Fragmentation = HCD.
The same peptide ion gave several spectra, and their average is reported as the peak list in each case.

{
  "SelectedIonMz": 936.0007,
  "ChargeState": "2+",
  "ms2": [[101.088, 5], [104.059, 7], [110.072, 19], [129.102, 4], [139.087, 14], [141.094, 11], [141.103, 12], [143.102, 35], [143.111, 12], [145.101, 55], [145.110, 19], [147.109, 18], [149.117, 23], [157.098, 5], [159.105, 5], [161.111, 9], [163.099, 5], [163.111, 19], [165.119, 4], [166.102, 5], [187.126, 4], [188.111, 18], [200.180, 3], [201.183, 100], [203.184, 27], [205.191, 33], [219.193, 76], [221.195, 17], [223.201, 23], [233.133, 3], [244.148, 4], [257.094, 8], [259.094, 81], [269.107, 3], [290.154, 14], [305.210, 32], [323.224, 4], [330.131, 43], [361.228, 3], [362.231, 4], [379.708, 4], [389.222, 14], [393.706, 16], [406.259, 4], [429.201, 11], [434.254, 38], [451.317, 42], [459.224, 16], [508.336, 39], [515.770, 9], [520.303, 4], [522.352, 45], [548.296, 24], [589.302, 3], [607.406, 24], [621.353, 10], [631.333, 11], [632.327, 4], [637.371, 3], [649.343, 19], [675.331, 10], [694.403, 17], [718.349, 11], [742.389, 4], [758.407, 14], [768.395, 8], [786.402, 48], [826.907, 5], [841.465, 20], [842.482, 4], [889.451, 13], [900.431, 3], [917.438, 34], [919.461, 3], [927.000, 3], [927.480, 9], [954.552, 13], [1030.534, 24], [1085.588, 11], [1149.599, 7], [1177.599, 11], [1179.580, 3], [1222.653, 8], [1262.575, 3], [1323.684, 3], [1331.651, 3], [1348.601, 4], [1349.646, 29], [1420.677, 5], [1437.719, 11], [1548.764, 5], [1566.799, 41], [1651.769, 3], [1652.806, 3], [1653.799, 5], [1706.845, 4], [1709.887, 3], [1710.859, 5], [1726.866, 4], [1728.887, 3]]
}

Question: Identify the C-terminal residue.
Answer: K = lysine.

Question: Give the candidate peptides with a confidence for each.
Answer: (itraq8)-ENTHMLFGDAK(itraq8)
Reliability: 99%
Not ruled out: none found

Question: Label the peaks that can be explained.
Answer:
* 110.072 = immonium H
* 305.210 = intact tag
* 406.259 = a1
* 434.254 = b1
* 451.317 = y1
* 459.224 = b5²⁺
* 515.770 = b6²⁺
* 520.303 = a2
* 522.352 = y2
* 548.296 = b2
* 589.302 = b7²⁺
* 621.353 = a3
* 631.333 = b3-H2O
* 632.327 = b3-NH3
* 637.371 = y3
* 649.343 = b3
* 675.331 = b9²⁺
* 694.403 = y4
* 758.407 = a4
* 768.395 = b4-H2O
* 786.402 = b4
* 841.465 = y5
* 842.482 = y5 iso1
* 889.451 = a5
* 900.431 = b5-NH3
* 917.438 = b5
* 927.000 = prec-H2O²⁺
* 927.480 = prec-NH3²⁺
* 954.552 = y6
* 1030.534 = b6
* 1085.588 = y7
* 1149.599 = a7
* 1177.599 = b7
* 1222.653 = y8
* 1323.684 = y9
* 1331.651 = b9-H2O
* 1349.646 = b9
* 1420.677 = b10
* 1437.719 = y10

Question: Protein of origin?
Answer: NAD(P) transhydrogenase subunit beta (pntB, P0AB67), residues 442 to 452.

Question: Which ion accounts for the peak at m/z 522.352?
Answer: The peak at m/z 522.352 belongs to y2, i.e. the last 2 residues (AK), charge 1+.